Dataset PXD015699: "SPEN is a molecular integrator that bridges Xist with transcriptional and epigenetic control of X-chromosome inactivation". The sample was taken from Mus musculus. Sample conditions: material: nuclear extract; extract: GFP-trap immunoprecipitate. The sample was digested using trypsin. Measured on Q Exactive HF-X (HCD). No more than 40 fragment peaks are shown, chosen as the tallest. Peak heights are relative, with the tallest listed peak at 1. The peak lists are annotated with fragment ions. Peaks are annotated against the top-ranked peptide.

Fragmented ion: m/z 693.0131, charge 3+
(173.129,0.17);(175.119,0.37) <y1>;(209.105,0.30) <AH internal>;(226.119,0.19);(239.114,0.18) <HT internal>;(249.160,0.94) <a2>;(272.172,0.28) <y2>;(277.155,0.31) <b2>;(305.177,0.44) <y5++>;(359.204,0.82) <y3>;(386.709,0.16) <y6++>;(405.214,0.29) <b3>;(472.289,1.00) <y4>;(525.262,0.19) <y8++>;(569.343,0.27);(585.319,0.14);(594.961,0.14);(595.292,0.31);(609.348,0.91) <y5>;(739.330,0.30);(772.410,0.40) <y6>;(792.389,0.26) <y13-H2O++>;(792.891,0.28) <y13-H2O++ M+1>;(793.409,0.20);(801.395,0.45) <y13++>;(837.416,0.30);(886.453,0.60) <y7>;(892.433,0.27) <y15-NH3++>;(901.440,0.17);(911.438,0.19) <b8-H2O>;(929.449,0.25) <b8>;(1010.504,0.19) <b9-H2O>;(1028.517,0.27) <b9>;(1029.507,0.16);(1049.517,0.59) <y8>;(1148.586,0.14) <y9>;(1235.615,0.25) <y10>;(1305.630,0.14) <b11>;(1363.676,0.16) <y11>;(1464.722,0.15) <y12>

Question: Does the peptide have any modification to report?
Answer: No reportable modification.

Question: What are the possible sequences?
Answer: YLQAHTQSVYNYHLSPR
Conf.: 99%

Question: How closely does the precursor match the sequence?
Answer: A theoretical m/z of 693.0132 puts the error at -0.1 ppm.

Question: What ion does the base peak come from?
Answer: It is y4 at m/z 472.289: the last 4 residues (LSPR), charge 1+.

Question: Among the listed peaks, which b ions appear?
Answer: b2, b3, b8, b9 and b11.